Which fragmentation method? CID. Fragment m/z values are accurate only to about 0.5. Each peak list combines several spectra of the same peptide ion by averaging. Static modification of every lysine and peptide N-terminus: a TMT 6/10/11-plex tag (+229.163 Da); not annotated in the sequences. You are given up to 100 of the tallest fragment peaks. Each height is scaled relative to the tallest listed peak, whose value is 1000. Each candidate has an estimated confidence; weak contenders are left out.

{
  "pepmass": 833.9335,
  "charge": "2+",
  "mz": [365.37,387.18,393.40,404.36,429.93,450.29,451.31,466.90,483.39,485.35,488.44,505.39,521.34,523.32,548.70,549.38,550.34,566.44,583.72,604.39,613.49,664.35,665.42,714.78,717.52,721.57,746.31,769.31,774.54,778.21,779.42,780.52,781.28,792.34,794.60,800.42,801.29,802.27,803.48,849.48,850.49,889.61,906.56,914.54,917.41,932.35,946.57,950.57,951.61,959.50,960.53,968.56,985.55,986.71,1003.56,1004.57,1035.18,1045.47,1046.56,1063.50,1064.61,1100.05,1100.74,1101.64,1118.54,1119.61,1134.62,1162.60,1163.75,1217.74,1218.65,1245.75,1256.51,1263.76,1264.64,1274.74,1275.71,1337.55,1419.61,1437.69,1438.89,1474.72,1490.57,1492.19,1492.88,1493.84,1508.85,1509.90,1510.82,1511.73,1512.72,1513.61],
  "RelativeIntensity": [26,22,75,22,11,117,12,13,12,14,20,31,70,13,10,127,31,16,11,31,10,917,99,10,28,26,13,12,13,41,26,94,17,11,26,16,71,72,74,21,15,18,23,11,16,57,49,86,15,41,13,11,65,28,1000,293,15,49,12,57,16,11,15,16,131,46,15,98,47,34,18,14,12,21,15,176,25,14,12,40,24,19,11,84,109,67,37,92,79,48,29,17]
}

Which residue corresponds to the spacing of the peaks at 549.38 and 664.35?
The gap equals 114.97 and corresponds to aspartate (D), which has a residue mass of 115.03.

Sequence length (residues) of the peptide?
15 residues in total.

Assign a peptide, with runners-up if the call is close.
{"YGVDGGATLVTGGDR": 0.99}

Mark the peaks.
{"365.37": "a1", "387.18": "y4-17", "393.40": "b1", "404.36": "y4", "450.29": "b2", "451.31": "b2 M+1", "505.39": "y5", "521.34": "a3", "549.38": "b3", "550.34": "b3 M+1", "604.39": "y6", "664.35": "b4", "665.42": "b4 M+1", "717.52": "y7", "849.48": "b7", "946.57": "y10", "950.57": "b8", "951.61": "b8 M+1", "985.55": "y11-18", "986.71": "y11-18 M+1", "1003.56": "y11", "1004.57": "y11 M+1", "1063.50": "b9", "1064.61": "b9 M+1", "1118.54": "y12", "1119.61": "y12 M+1", "1162.60": "b10", "1163.75": "b10 M+1", "1217.74": "y13", "1218.65": "y13 M+1", "1263.76": "b11", "1264.64": "b11 M+1", "1274.74": "y14", "1275.71": "y14 M+1", "1492.88": "b14", "1493.84": "b14 M+1"}

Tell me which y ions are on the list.
y4, y5, y6, y7, y10, y11, y12, y13 and y14.

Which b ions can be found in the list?
b1, b2, b3, b4, b7, b8, b9, b10, b11 and b14.